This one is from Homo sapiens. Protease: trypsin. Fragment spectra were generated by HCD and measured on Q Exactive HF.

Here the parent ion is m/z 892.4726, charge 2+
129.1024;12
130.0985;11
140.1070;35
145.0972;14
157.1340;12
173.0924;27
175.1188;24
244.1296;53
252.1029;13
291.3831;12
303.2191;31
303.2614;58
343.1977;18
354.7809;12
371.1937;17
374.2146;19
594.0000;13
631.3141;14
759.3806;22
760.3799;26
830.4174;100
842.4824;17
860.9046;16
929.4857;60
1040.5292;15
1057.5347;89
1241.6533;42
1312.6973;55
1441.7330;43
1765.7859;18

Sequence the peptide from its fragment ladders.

Precursor (2+) at m/z 892.4726: neutral mass 1782.931 Da.

From a start of water plus a proton (19.018), the y ions read from the C-terminal end:
y1 175.1188: +156.1010 = R
y3 374.2146: +199.0958 = tentatively A + Q, order unknown
y5 631.3141: +257.0995 = tentatively A + W, or E + Q, order unknown
y6 759.3806: +128.0665 = Q
y7 830.4174: +71.0368 = A
y8 929.4857: +99.0683 = V
y9 1057.5347: +128.0490 = Q
y? 1241.6533: +184.1186 = tentatively A + L/I, order unknown
y? 1312.6973: +71.0440 = A
y? 1441.7330: +129.0357 = E
The gap from the last y ion to the whole peptide (MH+) is 342.20, which corresponds to a gap, not read here

b series from the N-terminal end, starting value H+ (1.007):
b2 173.0924: +172.0851 = tentatively A + T, order unknown
b3 244.1296: +71.0372 = A
b4 343.1977: +99.0681 = V

Partial sequence: <172.0851>AVEA<184.1186>QVAQ<257.0995><199.0958>R.

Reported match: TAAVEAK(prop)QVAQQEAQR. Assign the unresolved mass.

The gap of 172.0851 is TA, calculated 172.085.
The gap of 184.1186 is K(prop), calculated 184.121.
The gap of 257.0995 is QE, calculated 257.101.
The gap of 199.0958 is AQ, calculated 199.096.
The whole peptide comes to 1782.922 Da, against 1782.931 measured.

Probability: 0.90
Explained peaks: y7 = 830.4174, y9 = 1057.5347, y8 = 929.4857, y11 = 1312.6973, b3 = 244.1296, y12 = 1441.7330, y10 = 1241.6533, b2 = 173.0924, y1 = 175.1188, y6 = 759.3806, y3 = 374.2146, b4 = 343.1977, int AAVE = 371.1937, y9-NH3 = 1040.5292, y5 = 631.3141, a2 = 145.0972